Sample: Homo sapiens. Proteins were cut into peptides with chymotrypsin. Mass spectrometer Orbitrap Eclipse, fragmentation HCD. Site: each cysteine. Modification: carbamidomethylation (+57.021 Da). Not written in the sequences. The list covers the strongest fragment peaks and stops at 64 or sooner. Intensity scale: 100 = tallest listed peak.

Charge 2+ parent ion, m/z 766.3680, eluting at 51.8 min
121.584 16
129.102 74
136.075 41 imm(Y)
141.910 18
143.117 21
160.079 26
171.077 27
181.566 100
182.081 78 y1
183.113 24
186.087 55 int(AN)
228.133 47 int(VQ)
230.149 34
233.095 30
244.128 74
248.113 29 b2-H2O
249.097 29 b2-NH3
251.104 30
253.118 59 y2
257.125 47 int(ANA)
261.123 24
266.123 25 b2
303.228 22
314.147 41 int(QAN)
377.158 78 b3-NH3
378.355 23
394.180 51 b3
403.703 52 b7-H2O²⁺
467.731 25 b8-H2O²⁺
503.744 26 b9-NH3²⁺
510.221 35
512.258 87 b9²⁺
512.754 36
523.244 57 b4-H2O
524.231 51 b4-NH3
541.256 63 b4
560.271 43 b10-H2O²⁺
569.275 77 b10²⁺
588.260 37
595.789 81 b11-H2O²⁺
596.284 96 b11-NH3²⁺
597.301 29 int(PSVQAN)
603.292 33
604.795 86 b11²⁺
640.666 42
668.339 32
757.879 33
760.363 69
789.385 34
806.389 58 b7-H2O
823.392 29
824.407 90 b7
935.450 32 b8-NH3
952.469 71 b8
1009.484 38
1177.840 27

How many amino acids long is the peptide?
Residue count: 14.

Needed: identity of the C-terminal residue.
Residue: tyrosine (Y).

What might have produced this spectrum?
QHQFPSVQANAAAY, probability 99%

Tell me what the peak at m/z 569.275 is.
The ion at m/z 569.275 is b10²⁺, corresponding to the first 10 residues (QHQFPSVQAN), charge 2+.

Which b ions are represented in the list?
b2, b3, b4, b7, b8, b9, b10 and b11.